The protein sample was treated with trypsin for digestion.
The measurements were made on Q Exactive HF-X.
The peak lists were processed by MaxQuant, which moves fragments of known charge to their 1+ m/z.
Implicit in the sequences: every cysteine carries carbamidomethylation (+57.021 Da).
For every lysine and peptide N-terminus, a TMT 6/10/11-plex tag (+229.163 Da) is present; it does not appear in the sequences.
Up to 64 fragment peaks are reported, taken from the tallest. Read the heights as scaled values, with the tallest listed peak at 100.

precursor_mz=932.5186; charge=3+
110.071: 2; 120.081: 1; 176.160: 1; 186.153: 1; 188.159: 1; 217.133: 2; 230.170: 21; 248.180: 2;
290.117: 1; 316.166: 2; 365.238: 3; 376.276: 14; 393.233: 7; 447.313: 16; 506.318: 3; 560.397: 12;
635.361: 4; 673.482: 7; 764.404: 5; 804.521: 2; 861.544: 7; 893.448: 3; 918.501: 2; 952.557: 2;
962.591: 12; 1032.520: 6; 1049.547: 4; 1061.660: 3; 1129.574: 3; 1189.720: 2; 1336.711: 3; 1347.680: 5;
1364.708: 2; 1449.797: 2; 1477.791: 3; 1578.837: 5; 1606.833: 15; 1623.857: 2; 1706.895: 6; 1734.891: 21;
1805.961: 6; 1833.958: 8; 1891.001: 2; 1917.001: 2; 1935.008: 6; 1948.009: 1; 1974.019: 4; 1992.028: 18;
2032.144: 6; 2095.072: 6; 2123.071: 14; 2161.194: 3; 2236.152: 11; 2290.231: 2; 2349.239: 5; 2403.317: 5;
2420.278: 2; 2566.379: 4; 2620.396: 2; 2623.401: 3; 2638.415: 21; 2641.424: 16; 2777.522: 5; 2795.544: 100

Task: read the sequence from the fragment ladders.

Precursor at m/z 932.5186 and 3+, hence neutral mass 2794.534 Da.

y series, reading in from the C-terminus, initial value water plus a proton (19.018):
y1 376.276: +357.258 = K(+229.16)
y2 447.313: +71.037 = A
y3 560.397: +113.084 = L/I
y4 673.482: +113.085 = L/I
y5 804.521: +131.039 = M
y6 861.544: +57.023 = G
y7 962.591: +101.047 = T
y8 1061.660: +99.069 = V
y9 1189.720: +128.060 = Q
y? 2032.144: +842.424 = an open gap
y? 2161.194: +129.050 = E
y? 2290.231: +129.037 = E
y? 2403.317: +113.086 = L/I
The last y ion falls 392.22 short of MH+, which corresponds to Y with the terminal +229.16

For the b series, read from the N-terminus and start from a proton (1.007):
b1 393.233: +392.226 = Y with the terminal +229.16
b2 506.318: +113.085 = L/I
b3 635.361: +129.043 = E
b4 764.404: +129.043 = E
b5 893.448: +129.044 = E
b6 1049.547: +156.099 = R
b? 1364.708: +315.161 = an open gap
b? 1477.791: +113.083 = L/I
b? 1606.833: +129.042 = E
b? 1734.891: +128.058 = Q
b? 1833.958: +99.067 = V
b? 1935.008: +101.050 = T
b? 1992.028: +57.020 = G
b? 2123.071: +131.043 = M
b? 2236.152: +113.081 = L/I
b? 2349.239: +113.087 = L/I
b? 2420.278: +71.039 = A
Beyond the last b ion, up to the whole peptide (MH+, less water): 357.25 = K(+229.16)

Result: YLEEER<315.161>LEQVTGMLLAK, incomplete where a mass is shown. L is written for L/I.

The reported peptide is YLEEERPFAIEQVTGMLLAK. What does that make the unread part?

- PFA: calculated 315.158, observed 315.161
The whole peptide comes to 2794.534 Da, against 2794.534 measured.

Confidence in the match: 0.99
Marked peaks: 2795.54: precursor, 1734.89: b12, 230.17: intact tag, 1992.03: b15, 447.31: y2, 1606.83: b11, 376.28: y1, 2123.07: b16, 560.40: y3, 962.59: y7, 2236.15: b17, 1833.96: b13, 861.54: y6, 673.48: y4, 393.23: b1, 1805.96: a13, 1032.52: b6-NH3, 2095.07: a16, 1706.90: a12, 1935.01: b14, 2032.14: y16, 2349.24: b18, 764.40: b4, 1347.68: b9-NH3, 2403.32: y19, 1578.84: a11, 635.36: b3, 1049.55: b6, 1974.02: b15-H2O, 1061.66: y8, 1477.79: b10, 2161.19: y17, 506.32: b2, 1129.57: b7-NH3, 1336.71: a9, 893.45: b5, 365.24: a1, 804.52: y5, 2290.23: y18, 1364.71: b9, 1449.80: a10, 1189.72: y9, 316.17: internal PFA, 1917.00: b14-H2O, 2420.28: b19, 290.12: internal TGM, 120.08: imm(F)